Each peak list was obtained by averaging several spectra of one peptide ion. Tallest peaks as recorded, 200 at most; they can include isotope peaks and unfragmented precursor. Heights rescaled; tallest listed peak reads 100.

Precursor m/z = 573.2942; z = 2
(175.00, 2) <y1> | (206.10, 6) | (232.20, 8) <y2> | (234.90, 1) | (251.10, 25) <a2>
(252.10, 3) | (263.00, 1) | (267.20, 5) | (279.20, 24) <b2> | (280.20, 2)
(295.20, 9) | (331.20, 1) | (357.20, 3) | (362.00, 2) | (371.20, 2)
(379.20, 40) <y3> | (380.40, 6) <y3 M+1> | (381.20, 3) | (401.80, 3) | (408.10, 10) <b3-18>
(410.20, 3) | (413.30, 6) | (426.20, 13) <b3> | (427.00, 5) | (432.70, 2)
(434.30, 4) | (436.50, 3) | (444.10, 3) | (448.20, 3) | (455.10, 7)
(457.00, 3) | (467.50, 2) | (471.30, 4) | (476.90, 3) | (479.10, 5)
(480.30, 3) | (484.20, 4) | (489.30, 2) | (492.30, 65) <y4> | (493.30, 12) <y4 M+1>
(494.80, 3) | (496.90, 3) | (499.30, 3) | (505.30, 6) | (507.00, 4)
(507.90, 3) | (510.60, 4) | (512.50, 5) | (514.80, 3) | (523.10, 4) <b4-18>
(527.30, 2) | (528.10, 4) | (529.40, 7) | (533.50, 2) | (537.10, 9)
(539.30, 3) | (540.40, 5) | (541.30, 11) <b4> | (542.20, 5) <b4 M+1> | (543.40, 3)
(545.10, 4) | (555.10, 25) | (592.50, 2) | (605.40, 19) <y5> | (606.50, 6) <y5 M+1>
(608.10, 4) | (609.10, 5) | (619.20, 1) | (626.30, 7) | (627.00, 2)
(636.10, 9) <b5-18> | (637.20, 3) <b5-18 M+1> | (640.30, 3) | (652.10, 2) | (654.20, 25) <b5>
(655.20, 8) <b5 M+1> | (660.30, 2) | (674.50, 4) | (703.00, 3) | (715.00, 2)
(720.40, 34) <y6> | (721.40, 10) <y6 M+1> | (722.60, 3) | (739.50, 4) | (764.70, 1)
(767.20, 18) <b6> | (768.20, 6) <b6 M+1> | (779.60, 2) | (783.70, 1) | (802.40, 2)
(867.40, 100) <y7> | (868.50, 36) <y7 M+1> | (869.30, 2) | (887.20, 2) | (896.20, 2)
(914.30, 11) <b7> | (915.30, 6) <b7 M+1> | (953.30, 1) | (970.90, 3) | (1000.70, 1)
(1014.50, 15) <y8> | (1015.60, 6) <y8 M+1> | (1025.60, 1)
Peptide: MFFDIIFGR (high, 99%)
Modified residues: none
Bonds covered: 8 of 8
Species: Schizosaccharomyces pombe

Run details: Sample origin: Schizosaccharomyces pombe. MS2 fragmentation method: CID. Fragment masses are of low resolution, good to about 0.5 m/z.